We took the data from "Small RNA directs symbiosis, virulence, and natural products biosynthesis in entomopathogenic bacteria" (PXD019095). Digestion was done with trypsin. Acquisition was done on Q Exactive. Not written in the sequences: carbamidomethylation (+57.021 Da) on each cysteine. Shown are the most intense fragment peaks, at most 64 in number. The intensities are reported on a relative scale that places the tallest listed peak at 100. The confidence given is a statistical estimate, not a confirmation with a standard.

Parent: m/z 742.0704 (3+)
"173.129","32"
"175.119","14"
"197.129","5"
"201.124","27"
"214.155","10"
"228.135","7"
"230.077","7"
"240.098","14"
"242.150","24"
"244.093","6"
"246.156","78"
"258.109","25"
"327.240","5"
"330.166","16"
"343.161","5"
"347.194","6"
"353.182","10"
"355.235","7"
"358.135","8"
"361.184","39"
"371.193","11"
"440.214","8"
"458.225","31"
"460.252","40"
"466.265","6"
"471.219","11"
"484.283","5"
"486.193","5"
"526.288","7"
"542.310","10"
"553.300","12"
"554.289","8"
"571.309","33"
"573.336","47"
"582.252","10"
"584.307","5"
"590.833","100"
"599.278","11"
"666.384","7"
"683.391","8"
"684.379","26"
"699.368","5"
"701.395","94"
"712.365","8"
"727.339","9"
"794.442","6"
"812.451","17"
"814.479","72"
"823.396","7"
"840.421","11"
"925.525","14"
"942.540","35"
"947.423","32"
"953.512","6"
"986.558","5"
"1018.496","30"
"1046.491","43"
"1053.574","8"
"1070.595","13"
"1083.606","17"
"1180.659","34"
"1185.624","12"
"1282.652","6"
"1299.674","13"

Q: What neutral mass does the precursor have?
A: Taking the proton mass 1.00728 off the m/z and then multiplying by 3 gives 2223.189 Da.

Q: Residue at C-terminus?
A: Arginine, R.

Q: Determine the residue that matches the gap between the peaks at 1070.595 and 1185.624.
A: Taking the difference yields 115.029, in agreement with aspartate (D), residue mass 115.027.

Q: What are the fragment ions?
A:
y(1) +R	175.12
y(2) +A	246.16
y(3) +D	361.18
y(4) +V	460.25
y(5) +I	573.34
y(6) +Q	701.40
y(7) +I	814.48
y(8) +Q	942.54
y(9) +Q	1070.60
y(10) +D	1185.62
y(11) +N	1299.67
b(2) +SL	201.12
b(3) +E	330.17
b(4) +Q	458.23
b(5) +I	571.31
b(8) +LGA	812.45
y(6)-H2O	683.39
y(9)-NH3	1053.57
y(10)-H2O^2	584.31
b(4)-H2O	440.21
b(5)-H2O	553.30
b(6)-H2O	666.38
b(8)-H2O	794.44
a(2)	173.13
internal-QI-CO	214.16
internal-LN	228.14
internal-ND	230.08
internal-EQ-H2O	240.10
internal-QI	242.15
internal-DQ	244.09
internal-EQ	258.11
internal-LND	343.16
internal-LEQ-H2O	353.18
internal-QIL	355.24
internal-NDQ	358.14
internal-LEQ	371.19
internal-LNDQ	471.22
internal-LEQI	484.28
internal-NDQQ	486.19

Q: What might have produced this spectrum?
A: SLEQILGALNDQQIQIVDAR
Confidence: high
Also possible: n/a
Probable second peptide in the scan: RQEAEEFGVPPDLIEDILR (3+), giving b(8) 947.42, y(8) 986.56, b(9) 1046.49, y(9) 1083.61, y(10) 1180.66